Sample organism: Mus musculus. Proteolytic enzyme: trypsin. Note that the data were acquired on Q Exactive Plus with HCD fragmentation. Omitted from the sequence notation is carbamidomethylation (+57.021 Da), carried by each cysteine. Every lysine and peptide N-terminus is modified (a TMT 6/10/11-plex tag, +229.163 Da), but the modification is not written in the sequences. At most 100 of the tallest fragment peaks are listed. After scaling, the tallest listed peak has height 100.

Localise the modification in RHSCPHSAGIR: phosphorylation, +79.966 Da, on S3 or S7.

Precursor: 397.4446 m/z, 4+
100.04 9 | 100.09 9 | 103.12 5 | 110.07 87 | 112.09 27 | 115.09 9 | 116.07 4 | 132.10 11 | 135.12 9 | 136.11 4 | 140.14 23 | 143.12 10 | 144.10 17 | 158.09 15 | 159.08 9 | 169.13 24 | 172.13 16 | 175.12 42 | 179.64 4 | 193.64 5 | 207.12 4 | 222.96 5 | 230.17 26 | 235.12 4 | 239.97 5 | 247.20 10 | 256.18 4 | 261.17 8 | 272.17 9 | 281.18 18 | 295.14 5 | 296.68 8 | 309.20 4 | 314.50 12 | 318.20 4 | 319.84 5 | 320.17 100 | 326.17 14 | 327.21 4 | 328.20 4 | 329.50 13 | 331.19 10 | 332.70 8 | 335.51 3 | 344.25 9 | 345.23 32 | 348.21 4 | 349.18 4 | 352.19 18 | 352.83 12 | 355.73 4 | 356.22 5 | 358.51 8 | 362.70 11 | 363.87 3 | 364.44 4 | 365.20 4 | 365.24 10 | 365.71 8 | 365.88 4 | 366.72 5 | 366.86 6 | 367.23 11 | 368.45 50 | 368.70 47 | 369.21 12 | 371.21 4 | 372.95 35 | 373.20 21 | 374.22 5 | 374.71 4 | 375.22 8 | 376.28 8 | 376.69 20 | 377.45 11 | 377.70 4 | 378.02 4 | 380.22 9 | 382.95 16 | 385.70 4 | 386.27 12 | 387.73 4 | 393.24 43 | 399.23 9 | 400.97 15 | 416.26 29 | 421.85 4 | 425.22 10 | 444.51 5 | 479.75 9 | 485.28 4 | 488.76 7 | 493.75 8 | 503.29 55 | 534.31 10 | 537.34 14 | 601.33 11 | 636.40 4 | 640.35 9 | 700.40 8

A modification at S3 accounts for y7^2 at 369.21, y5 at 503.29 and y6 at 640.35, whereas one at S7 does not. The modification is located at S3, i.e. RHS(+79.97)CPHSAGIR.

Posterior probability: 0.99
Annotation: 110.07 immonium H | 503.29 y5 | 175.12 y1 | 372.95 precursor-H3PO4^4 | 345.23 y3 | 416.26 y4 | 112.09 immonium R-NH3 | 230.17 tag ion | 373.20 precursor-H3PO4^4+i | 376.69 b4-H3PO4^2 | 158.09 y1-NH3 | 369.21 y7^2 | 386.27 b1 | 425.22 b5-H3PO4^2 | 399.23 y4-NH3 | 640.35 y6 | 493.75 b6-H3PO4^2 | 296.68 b3-H3PO4^2 | 193.64 b1^2 | 328.20 y3-NH3 | 485.28 y5-H2O